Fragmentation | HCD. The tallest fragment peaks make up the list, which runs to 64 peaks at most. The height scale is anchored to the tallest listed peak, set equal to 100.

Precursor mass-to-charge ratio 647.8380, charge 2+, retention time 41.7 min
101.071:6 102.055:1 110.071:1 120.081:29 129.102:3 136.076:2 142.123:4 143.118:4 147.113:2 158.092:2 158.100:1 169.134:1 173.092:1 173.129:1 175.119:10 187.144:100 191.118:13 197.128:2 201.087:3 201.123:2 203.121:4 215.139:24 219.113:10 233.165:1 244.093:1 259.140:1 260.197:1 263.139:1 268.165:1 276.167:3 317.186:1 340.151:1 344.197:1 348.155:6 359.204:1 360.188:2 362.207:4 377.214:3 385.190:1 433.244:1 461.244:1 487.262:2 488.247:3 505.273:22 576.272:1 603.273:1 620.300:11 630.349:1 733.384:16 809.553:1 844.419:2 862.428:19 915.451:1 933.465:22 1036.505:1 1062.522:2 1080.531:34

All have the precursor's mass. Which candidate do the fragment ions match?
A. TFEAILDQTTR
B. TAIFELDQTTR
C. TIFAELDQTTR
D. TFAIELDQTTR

C
A count of matched b and y ions gives 6 for A, 9 for B, 12 for C and 8 for D.

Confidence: 0.99
Fragment ions: 101.071 = immonium Q; 102.055 = immonium E; 120.081 = immonium F; 158.092 = y(1)-NH3; 173.092 = internal-AE-CO; 175.119 = y(1); 187.144 = a(2); 191.118 = internal-FA-CO; 197.128 = b(2)-H2O; 201.087 = internal-AE; 215.139 = b(2); 219.113 = internal-FA; 244.093 = internal-DQ; 259.140 = y(2)-NH3; 276.167 = y(2); 344.197 = b(3)-H2O; 348.155 = internal-FAE; 359.204 = y(3)-H2O; 360.188 = y(3)-NH3; 362.207 = b(3); 377.214 = y(3); 433.244 = b(4); 487.262 = y(4)-H2O; 488.247 = y(4)-NH3; 505.273 = y(4); 603.273 = y(5)-NH3; 620.300 = y(5); 733.384 = y(6); 844.419 = y(7)-H2O; 862.428 = y(7); 915.451 = y(8)-H2O; 933.465 = y(8); 1062.522 = y(9)-H2O; 1080.531 = y(9)